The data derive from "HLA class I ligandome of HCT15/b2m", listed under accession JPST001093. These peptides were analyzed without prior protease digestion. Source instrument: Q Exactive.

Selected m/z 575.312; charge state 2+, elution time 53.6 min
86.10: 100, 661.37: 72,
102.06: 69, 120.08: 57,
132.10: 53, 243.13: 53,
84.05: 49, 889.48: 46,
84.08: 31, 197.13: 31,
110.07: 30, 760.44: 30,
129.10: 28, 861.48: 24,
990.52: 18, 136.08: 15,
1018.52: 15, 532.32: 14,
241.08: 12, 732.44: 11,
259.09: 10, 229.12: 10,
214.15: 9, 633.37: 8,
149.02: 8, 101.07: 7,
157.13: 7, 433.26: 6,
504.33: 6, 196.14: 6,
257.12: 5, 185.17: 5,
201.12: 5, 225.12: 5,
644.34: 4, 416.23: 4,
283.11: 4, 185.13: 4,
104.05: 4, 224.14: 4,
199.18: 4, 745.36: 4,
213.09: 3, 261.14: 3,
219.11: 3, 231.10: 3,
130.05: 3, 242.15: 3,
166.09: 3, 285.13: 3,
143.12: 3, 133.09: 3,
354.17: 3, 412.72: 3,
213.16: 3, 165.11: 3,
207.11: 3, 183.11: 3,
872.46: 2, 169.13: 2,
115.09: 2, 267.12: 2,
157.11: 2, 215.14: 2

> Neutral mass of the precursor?
The value is 1148.609 Da, the product of (m/z − 1.00728) and 2.

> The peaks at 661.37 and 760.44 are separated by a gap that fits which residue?
They sit 99.07 apart, and that matches valine (V) (residue mass 99.07).

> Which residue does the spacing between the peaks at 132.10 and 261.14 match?
The gap comes to 129.04. The residue that fits is glutamate (E), residue mass 129.04.

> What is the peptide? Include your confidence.
RYLVEVEEL [confident, 99%]

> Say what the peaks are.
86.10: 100 L/I immonium, 661.37: 72 b5,
102.06: 69 E immonium, 120.08: 57 none,
132.10: 53 y1, 243.13: 53 y2-H2O,
84.05: 49 E-H2O immonium, 889.48: 46 b7,
84.08: 31 none, 197.13: 31 none,
110.07: 30 none, 760.44: 30 b6,
129.10: 28 none, 861.48: 24 a7,
990.52: 18 a8, 136.08: 15 Y immonium,
1018.52: 15 b8, 532.32: 14 b4,
241.08: 12 int EE-H2O, 732.44: 11 a6,
259.09: 10 int EE, 229.12: 10 int VE,
214.15: 9 none, 633.37: 8 a5,
149.02: 8 none, 101.07: 7 none,
157.13: 7 none, 433.26: 6 b3,
504.33: 6 a4, 196.14: 6 none,
257.12: 5 none, 185.17: 5 int LV-CO,
201.12: 5 int VE-CO, 225.12: 5 none,
644.34: 4 b5-NH3, 416.23: 4 b3-NH3,
283.11: 4 none, 185.13: 4 none,
104.05: 4 none, 224.14: 4 none,
199.18: 4 none, 745.36: 4 none,
213.09: 3 none, 261.14: 3 y2,
219.11: 3 none, 231.10: 3 int EE-CO,
130.05: 3 none, 242.15: 3 none,
166.09: 3 none, 285.13: 3 none,
143.12: 3 none, 133.09: 3 none,
354.17: 3 none, 412.72: 3 none,
213.16: 3 int LV, 165.11: 3 none,
207.11: 3 none, 183.11: 3 none,
872.46: 2 b7-NH3, 169.13: 2 none,
115.09: 2 none, 267.12: 2 none,
157.11: 2 none, 215.14: 2 none

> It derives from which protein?
p53 and DNA damage-regulated protein 1 (PDRG1, Q9NUG6), residues 11 to 19.